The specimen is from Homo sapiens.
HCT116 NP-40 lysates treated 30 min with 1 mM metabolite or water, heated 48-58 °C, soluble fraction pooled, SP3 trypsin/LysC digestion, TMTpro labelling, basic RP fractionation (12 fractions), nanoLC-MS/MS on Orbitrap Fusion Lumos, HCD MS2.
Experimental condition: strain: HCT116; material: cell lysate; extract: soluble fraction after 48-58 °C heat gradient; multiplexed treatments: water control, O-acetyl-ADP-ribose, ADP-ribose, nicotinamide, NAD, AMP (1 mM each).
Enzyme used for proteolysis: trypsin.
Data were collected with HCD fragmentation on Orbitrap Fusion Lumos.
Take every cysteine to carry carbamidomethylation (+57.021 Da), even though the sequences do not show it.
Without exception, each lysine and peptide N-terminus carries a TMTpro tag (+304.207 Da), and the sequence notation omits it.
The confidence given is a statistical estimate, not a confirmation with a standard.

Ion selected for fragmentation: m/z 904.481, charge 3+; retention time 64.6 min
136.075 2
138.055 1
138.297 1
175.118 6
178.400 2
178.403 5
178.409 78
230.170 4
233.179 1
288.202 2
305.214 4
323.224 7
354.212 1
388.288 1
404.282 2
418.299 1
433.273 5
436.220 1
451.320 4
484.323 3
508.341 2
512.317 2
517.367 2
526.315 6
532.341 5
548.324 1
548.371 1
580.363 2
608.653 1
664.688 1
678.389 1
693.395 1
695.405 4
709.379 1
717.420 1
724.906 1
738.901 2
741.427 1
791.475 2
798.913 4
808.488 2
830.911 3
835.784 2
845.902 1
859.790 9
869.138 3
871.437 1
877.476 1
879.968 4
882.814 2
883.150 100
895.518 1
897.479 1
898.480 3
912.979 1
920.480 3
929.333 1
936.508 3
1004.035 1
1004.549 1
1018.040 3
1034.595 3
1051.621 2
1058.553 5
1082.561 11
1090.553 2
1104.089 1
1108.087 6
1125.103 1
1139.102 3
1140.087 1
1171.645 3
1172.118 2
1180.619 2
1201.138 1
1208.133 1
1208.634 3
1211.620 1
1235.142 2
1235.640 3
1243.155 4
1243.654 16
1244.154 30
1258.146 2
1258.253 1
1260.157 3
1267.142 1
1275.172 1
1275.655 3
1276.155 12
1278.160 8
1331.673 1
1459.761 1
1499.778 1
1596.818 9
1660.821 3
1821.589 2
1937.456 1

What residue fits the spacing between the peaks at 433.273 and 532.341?
The gap amounts to 99.068; the matching residue is valine (V) at residue mass 99.068.

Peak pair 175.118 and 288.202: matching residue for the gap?
The spacing comes out at 113.084. That corresponds to leucine or isoleucine (L/I), residue mass 113.084.

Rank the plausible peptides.
QVYLSRPPACPQGLYELM[Oxidation]LR
Confidence: 0.99

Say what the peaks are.
136.075: imm Y
175.118: y1
288.202: y2
305.214: intact tag
433.273: b1
484.323: y4-CH4SO
526.315: b6++
532.341: b2
548.324: y4
695.405: b3
738.901: b10++
798.913: y14-CH4SO++
808.488: b4
830.911: y14++
879.968: b13++
883.150: p-CH4SO+++
895.518: b5
898.480: p-H2O+++
936.508: b14++
1018.040: b15++
1034.595: b6-NH3
1051.621: b6
1058.553: y18-CH4SO++
1082.561: b16++
1090.553: y18++
1108.087: y19-CH4SO++
1139.102: b17++
1140.087: y19++
1171.645: y10-CH4SO
1235.640: y10
1260.157: b19-H2O++
1331.673: y11-CH4SO
1459.761: b10-NH3
1596.818: y14-CH4SO
1660.821: y14